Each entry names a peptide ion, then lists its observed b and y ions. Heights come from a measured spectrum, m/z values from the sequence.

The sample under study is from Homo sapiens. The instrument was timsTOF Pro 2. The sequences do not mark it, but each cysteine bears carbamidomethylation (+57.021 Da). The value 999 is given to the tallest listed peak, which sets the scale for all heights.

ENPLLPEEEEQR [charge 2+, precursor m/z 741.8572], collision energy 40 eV
productMz:1239.622; abundance:349; id:y10
productMz:1142.569; abundance:163; id:y9
productMz:1029.485; abundance:550; id:y8
productMz:916.401; abundance:953; id:y7
productMz:690.305; abundance:527; id:y5
productMz:567.314; abundance:782; id:b5
productMz:561.263; abundance:240; id:y4
productMz:454.230; abundance:999; id:b4
productMz:341.146; abundance:387; id:b3

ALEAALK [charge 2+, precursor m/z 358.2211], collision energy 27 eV
productMz:644.398; abundance:146; id:y6
productMz:531.314; abundance:999; id:y5
productMz:385.208; abundance:596; id:b4
productMz:331.234; abundance:185; id:y3
productMz:314.171; abundance:397; id:b3

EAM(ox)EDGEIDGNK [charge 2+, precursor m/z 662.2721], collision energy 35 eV
productMz:1123.457; abundance:419; id:y10
productMz:1006.367; abundance:234; id:b9
productMz:976.422; abundance:395; id:y9
productMz:847.379; abundance:382; id:y8
productMz:778.256; abundance:660; id:b7
productMz:732.352; abundance:456; id:y7
productMz:675.331; abundance:265; id:y6
productMz:592.192; abundance:240; id:b5
productMz:546.288; abundance:185; id:y5
productMz:433.204; abundance:833; id:y4
productMz:348.122; abundance:629; id:b3
productMz:318.177; abundance:321; id:y3
productMz:261.156; abundance:999; id:y2

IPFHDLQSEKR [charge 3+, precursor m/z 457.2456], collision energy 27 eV
productMz:1159.585; abundance:444; id:y9
productMz:1012.517; abundance:245; id:y8
productMz:875.458; abundance:267; id:y7
productMz:760.431; abundance:207; id:y6
productMz:723.382; abundance:203; id:b6
productMz:647.347; abundance:229; id:y5
productMz:628.823; abundance:999; id:y10++
productMz:610.298; abundance:330; id:b5
productMz:580.296; abundance:402; id:y9++
productMz:519.289; abundance:334; id:y4
productMz:506.762; abundance:728; id:y8++
productMz:303.214; abundance:318; id:y2

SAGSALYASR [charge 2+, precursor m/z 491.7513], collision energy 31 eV
productMz:895.463; abundance:215; id:y9
productMz:824.426; abundance:999; id:y8
productMz:767.405; abundance:341; id:y7
productMz:680.373; abundance:622; id:y6
productMz:609.336; abundance:963; id:y5
productMz:496.251; abundance:712; id:y4
productMz:487.251; abundance:413; id:b6
productMz:333.188; abundance:263; id:y3

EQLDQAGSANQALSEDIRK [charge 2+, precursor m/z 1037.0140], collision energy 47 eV
productMz:1542.703; abundance:640; id:b15
productMz:1326.628; abundance:704; id:b13
productMz:1014.449; abundance:743; id:b10
productMz:860.484; abundance:397; id:y7
productMz:747.400; abundance:679; id:y6
productMz:742.337; abundance:999; id:b7
productMz:416.298; abundance:717; id:y3